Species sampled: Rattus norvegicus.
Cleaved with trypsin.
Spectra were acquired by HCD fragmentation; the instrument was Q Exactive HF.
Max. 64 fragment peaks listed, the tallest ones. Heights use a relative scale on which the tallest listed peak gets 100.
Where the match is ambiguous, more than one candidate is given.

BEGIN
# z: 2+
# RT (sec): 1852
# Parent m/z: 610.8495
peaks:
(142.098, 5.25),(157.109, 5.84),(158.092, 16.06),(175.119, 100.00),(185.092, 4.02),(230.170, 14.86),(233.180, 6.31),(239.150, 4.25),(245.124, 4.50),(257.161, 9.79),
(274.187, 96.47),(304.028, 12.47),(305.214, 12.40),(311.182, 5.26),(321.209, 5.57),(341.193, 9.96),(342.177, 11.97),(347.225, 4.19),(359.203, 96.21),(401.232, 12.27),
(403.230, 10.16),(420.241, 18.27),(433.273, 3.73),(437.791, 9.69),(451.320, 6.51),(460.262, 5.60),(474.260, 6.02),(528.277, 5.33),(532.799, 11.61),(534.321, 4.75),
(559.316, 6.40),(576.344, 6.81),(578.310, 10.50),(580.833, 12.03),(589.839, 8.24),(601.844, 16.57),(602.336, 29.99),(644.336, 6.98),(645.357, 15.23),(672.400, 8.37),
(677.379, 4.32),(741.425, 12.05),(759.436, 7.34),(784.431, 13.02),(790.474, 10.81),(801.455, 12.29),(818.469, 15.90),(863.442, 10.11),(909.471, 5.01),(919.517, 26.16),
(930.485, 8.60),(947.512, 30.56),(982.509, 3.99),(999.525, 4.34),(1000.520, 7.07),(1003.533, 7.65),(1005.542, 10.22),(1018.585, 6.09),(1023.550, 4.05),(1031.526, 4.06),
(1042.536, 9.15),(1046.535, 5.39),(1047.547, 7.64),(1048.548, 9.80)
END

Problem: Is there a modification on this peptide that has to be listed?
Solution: Yes. Present: a TMTpro tag on the N-terminus.

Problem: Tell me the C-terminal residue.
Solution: R, arginine.

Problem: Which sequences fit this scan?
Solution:
#1 (tmtpro)-DRLEEVR	almost certain

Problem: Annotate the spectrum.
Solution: y1 175.119; y2 274.187; y3 403.230; y5 645.357; y6 801.455; y6(2+) 401.232; b1 420.241; b2 576.344; b4 818.469; b5 947.512; b5(2+) 474.260; y1-18 157.109; y1-17 158.092; y2-17 257.161; y6-17 784.431; b2-17 559.316; b3-17 672.400; b5-17 930.485; a4 790.474; a5 919.517; parent-18(2+) 601.844; parent-17(2+) 602.336; internal RLEE 528.277; whole tag 305.214

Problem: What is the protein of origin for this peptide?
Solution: Apolipoprotein E (Apoe, P02650), residues 237 to 243; the same sequence is also encoded elsewhere (other genes: 1).

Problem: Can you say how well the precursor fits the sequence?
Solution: From the calculated m/z, 610.8495, an error of -0.1 ppm follows.

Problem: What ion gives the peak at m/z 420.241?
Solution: The peak at m/z 420.241 comes from b1, that is, the first residue (D), charge 1+.